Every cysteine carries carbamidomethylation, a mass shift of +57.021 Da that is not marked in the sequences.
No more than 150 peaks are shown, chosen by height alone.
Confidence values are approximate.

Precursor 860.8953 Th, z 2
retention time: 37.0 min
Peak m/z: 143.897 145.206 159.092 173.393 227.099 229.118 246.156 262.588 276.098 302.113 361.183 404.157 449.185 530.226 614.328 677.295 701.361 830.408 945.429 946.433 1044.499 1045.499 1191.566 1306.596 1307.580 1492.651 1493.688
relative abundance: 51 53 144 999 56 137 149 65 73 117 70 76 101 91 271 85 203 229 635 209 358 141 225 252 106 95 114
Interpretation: VEWDFVDESPGVDAR (prob. 0.99)
Modified residues: none
Elemental formula: C76H109N19O27
Intensity explained: 67%
Bonds covered: 10 of 14
Protein match: Depupylase (dop, A0A0D8FXJ8)
Residues: 44-58
Species: Ferrimicrobium acidiphilum
Precursor neutral mass: 1719.776 Da
Matched peaks: y2 246.156, y3 361.183, y6 614.328, y7 701.361, y8 830.408, y9 945.429, y10 1044.499, y11 1191.566, y12 1306.596, b2 229.118, b4 530.226, b5 677.295, WD internal 302.113, WDF internal 449.185, imm. W 159.092, y9 isotope 946.433, y10 isotope 1045.499

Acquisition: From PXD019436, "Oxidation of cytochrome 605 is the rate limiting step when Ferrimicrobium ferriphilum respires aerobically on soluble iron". In terms of species, the sample is from Ferrimicrobium acidiphilum DSM 19497. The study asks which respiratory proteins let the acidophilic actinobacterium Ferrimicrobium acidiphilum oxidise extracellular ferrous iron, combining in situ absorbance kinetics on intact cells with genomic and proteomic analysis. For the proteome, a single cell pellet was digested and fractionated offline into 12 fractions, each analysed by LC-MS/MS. Conditions of this sample: run type: fraction series; strain: DSM 19497; material: cells; fraction: basic reverse phase fraction 05. The protein sample was treated with trypsin for digestion. The mass spectrometer used was Orbitrap Fusion, with HCD as the fragmentation method.